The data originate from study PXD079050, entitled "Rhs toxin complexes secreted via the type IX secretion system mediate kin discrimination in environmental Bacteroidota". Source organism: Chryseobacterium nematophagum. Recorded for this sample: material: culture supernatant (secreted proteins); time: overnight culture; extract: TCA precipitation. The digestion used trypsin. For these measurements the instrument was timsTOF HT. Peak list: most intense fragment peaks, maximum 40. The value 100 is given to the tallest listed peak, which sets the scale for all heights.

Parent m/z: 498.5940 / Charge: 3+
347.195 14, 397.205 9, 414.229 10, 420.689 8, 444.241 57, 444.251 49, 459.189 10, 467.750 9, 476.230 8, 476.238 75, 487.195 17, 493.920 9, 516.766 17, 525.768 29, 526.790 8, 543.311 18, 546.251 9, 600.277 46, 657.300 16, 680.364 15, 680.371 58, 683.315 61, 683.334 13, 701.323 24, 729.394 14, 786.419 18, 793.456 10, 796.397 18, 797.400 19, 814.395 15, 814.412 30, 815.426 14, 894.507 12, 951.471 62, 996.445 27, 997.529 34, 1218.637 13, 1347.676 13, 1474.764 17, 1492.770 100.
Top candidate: HSDFITLHVPAQ(deam)K
Reliability: 95%
PTMs: deamidation on Q12; Bond coverage: 9 of 12; Order not shown by the fragments: H1-F4
What each peak is:
347.195 → y3
397.205 → int. VPAQ(deam)
444.241 → y4
476.238 → b8^2
487.195 → b4
516.766 → b9-18^2
525.768 → b9^2
543.311 → y5
600.277 → b5
680.371 → y6
683.315 → b6-18
701.323 → b6
786.419 → a7
793.456 → y7
796.397 → b7-18
814.412 → b7
894.507 → y8
951.471 → b8
1218.637 → b11
1347.676 → b12